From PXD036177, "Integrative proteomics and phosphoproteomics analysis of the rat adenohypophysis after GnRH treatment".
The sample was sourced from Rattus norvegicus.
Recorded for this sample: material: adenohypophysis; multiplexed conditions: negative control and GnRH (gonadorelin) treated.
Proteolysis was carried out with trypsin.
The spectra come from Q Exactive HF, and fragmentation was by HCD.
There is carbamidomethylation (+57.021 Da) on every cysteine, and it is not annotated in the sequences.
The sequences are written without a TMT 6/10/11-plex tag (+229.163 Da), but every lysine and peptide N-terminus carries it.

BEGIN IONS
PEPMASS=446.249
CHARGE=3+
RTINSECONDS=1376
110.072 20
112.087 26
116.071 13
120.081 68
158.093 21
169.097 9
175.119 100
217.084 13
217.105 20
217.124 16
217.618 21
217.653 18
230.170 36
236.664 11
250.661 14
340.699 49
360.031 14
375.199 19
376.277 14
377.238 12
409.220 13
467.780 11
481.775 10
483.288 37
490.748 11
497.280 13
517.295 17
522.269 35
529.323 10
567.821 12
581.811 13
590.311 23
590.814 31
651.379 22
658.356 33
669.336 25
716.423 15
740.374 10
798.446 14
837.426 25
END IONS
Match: NM[Oxidation]NKAER, probability 80%
Observed mass: 1335.725 Da
Labelled peaks: 112.09 imm R-17, 158.09 y1-17, 175.12 y1, 230.17 whole tag, 375.20 y3, 481.78 b4^2, 497.28 y6^2, 517.30 b5^2, 581.81 b6^2